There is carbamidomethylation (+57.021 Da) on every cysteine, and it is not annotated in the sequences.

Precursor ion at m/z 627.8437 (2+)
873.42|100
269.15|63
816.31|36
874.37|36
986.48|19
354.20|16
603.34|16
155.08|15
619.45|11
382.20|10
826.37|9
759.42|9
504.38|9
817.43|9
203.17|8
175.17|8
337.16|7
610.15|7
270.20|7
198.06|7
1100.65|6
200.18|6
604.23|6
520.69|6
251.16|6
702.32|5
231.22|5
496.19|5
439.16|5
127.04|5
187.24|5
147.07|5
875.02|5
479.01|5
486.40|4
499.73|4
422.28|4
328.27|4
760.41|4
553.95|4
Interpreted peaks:
mz,ion
175.17,y1 +R
504.38,y4 +SIE
603.34,y5 +V
702.32,y6 +V
759.42,y7 +G
816.31,y8 +G
873.42,y9 +G
986.48,y10 +L
1100.65,y11 +N
155.08,b2 +[Delta:H(2)C(2)]-AG
269.15,b3 +N
382.20,b4 +L
439.16,b5 +G
496.19,b6 +G
486.40,y4-H2O
251.16,b3-H2O
422.28,b5-NH3
127.04,a2
354.20,a4
604.23,y5 13C
760.41,y7 13C
817.43,y8 13C
874.37,y9 13C
Peptide call: [Delta:H(2)C(2)]-AGNLGGGVVSIER - fairly high, 85%
PTMs: an acetaldehyde adduct on the N-terminus; Error: +0.0 ppm; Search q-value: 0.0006; Protein match: Large ribosomal subunit protein eL22 (rpl22, F1QG80); Location: 67-79; Organism: Danio rerio

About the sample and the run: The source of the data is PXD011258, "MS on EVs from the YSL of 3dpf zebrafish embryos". Taxonomy: Danio rerio. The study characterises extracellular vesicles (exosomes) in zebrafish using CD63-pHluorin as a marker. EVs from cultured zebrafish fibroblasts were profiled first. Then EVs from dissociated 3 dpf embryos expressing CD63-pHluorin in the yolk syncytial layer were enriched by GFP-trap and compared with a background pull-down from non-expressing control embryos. The sample: material: extracellular vesicles. Digest: trypsin. MS instrument: LTQ Orbitrap | fragmentation: HCD. The fragment scans are low resolution (about ±0.5 m/z).